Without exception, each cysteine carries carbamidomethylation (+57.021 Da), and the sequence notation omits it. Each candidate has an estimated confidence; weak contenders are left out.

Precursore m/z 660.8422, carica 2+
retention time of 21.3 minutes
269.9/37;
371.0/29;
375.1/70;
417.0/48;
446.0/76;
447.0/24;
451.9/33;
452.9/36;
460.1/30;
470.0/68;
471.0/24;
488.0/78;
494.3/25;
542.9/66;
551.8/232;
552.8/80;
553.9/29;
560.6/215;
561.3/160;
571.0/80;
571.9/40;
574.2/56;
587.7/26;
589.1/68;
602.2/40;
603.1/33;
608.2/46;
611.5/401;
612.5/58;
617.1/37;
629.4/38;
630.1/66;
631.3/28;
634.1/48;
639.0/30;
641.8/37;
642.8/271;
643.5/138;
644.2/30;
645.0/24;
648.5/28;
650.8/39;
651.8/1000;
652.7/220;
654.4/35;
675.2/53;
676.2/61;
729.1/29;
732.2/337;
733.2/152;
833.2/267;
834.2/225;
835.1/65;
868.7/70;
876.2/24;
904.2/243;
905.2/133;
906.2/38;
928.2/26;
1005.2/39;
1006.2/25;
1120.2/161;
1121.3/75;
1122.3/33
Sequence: VTN[+0.9840]TATGTQATVR (fairly confident, 95%)
Molecular formula: C53H93N17O22
Precursor error: +1.3 ppm
Matched intensity: 63%
Observed mass: 1319.670 Da
Peak assignments: 651.8 is prec-H2O++, 611.5 is y12++, 732.2 is y7+, 833.2 is y8+, 904.2 is y9+, 551.8 is y11-H2O++, 560.6 is y11++, 1120.2 is y11+, 733.2 is y7+ isotope, 905.2 is y9+ isotope, 571.0 is b6-H2O+, 488.0 is b5+, 446.0 is y4+, 1121.3 is y11+ isotope, 375.1 is y3+, 470.0 is b5-H2O+, 589.1 is b6+, 574.2 is y5+, 675.2 is y6+, 417.0 is b4+, 571.9 is b6-H2O+ isotope, 460.1 is a5+, 729.1 is b8-H2O+, 928.2 is b10-H2O+, 447.0 is y4+ isotope

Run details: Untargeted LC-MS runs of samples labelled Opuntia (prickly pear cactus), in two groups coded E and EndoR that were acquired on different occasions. Digestion enzyme: trypsin. The method of fragmentation was CID. Fragments were measured at unit resolution, so match them within 0.5 m/z.